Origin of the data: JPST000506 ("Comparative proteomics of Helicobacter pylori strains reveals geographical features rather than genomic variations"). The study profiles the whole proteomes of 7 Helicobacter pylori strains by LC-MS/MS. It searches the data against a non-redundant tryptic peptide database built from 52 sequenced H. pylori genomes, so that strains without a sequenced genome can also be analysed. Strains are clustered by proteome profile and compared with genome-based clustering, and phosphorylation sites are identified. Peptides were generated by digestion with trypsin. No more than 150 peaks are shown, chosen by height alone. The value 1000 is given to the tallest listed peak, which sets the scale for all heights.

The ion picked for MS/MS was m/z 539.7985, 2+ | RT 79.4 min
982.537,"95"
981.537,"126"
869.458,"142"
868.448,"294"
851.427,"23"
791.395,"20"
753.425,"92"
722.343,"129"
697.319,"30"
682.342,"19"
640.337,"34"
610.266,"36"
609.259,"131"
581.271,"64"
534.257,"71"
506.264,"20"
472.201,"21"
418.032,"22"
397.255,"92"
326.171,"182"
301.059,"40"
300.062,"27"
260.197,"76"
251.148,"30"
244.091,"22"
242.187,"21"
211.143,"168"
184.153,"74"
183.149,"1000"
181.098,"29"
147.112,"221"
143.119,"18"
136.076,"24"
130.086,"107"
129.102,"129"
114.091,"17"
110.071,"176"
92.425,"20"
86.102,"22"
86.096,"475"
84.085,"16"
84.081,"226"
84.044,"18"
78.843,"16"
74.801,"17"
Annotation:
m/z 84.044: immonium E-18
m/z 84.081: immonium K-17
m/z 86.096: immonium L/I
m/z 110.071: immonium H
m/z 129.102: y1-18
m/z 130.086: y1-17
m/z 147.112: y1
m/z 183.149: a2
m/z 184.153: a2 iso1
m/z 211.143: b2
m/z 242.187: y2-18
m/z 244.091: NE internal
m/z 251.148: HL internal
m/z 260.197: y2
m/z 326.171: b3
m/z 397.255: y3
m/z 472.201: DLNE internal
m/z 640.337: y5
m/z 682.342: b6
m/z 753.425: y6
m/z 851.427: y7-17
m/z 868.448: y7
m/z 869.458: y7 iso1
m/z 981.537: y8
m/z 982.537: y8 iso1
Peptide candidates: {"PIDLNEHLK": "near certain"}
Elemental formula: C48H79N13O15
Monoisotopic mass: 1077.5819 Da
Matched intensity: 83%
Bond coverage: 7 of 8
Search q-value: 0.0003
Order taken from the database: N5-E6